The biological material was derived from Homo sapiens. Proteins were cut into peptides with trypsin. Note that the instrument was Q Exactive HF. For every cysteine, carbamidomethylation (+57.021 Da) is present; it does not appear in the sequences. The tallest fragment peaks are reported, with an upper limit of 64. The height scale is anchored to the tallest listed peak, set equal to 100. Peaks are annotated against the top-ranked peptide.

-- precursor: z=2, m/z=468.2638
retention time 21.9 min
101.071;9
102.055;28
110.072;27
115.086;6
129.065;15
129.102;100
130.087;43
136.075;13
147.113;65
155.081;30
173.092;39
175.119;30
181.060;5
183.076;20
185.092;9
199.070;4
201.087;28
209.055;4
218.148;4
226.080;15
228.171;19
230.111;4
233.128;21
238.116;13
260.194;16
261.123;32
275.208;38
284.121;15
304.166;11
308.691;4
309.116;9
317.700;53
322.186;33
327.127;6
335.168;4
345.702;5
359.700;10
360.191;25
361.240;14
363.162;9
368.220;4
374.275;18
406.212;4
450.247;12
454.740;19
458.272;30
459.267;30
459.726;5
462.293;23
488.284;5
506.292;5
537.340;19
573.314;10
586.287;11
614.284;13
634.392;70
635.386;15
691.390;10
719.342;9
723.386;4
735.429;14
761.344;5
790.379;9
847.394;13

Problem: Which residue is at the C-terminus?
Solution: That is lysine (K).

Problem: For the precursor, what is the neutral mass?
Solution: The calculation (m/z − 1.00728) × 2 returns 934.513 Da.

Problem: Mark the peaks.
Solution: 147.113 (y1) | 275.208 (y2) | 374.275 (y3) | 537.340 (y4) | 634.392 (y5) | 317.700 (y5^2) | 368.220 (y6^2) | 201.087 (b2) | 129.102 (y1-18) | 130.087 (y1-17) | 183.076 (b2-18) | 284.121 (b3-18) | 102.055 (a1) | 173.092 (a2) | 228.171 (int(VK)) | 233.128 (int(PY-28)) | 261.123 (int(PY)) | 360.191 (int(PYV)) | 488.284 (int(PYVK)) | 136.075 (imm Y)

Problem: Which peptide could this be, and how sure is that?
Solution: EATPYVKK, 99%

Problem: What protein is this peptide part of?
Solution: Beta-1-syntrophin (SNTB1, Q13884), residues 196 to 203.

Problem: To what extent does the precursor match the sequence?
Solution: Compared with the calculated m/z (468.2635), the error amounts to +0.7 ppm.